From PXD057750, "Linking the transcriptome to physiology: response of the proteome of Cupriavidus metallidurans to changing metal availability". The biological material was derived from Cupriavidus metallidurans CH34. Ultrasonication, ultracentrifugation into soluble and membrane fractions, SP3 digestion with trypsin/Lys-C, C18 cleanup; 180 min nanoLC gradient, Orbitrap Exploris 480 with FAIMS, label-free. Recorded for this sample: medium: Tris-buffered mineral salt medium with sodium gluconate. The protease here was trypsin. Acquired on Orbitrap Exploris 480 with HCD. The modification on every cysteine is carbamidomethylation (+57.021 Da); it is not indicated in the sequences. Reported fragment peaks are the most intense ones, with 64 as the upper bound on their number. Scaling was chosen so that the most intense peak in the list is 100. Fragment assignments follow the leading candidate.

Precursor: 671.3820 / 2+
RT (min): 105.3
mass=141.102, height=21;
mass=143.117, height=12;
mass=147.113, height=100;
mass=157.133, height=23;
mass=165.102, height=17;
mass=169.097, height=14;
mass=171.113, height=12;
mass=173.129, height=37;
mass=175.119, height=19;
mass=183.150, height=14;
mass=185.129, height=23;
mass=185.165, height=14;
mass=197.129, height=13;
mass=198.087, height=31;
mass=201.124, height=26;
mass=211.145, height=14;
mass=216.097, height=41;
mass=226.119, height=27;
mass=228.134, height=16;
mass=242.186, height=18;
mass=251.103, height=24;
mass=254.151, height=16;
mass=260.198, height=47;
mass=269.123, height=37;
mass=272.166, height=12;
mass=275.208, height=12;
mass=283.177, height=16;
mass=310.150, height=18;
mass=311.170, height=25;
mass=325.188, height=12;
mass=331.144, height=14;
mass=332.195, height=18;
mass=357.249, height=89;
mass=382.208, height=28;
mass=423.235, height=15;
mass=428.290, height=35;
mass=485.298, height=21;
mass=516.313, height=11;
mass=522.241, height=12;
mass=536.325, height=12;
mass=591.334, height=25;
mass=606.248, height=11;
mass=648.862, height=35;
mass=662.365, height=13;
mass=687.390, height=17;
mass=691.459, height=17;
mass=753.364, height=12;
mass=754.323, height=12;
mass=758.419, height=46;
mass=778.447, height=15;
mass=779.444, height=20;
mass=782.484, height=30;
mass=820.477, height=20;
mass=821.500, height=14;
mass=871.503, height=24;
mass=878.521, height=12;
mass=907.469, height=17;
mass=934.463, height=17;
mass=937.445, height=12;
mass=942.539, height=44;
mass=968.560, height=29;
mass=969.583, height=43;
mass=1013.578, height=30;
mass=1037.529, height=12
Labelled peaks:
147.113  y1
260.198  y2
357.249  y3
428.290  y4
687.390  y6
758.419  y7
871.503  y8
942.539  y9
1013.578  y10
216.097  b3
242.186  y2-H2O
198.087  b3-H2O
311.170  b4-H2O
382.208  b5-H2O
662.365  parent-H2O++
331.144  int(ACV)
Interpretation: GASLAALACVAPLK, probability 0.99
Mods: only the fixed ones | Theoretical neutral mass: 1340.7486 Da | Precursor mass error: +0.6 ppm | Backbone bonds with an ion: 10 of 13 | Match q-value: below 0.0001 | Source protein: 2-octaprenyl-6-methoxyphenol hydroxylase, FAD/NAD(P)-binding protein (ubiH, Q1LRB0) | Position in protein: 391-404 | Organism: Cupriavidus metallidurans | Neutral mass: 1340.749 Da | Order not fixed by the main ion series: G1-S3, C9-V10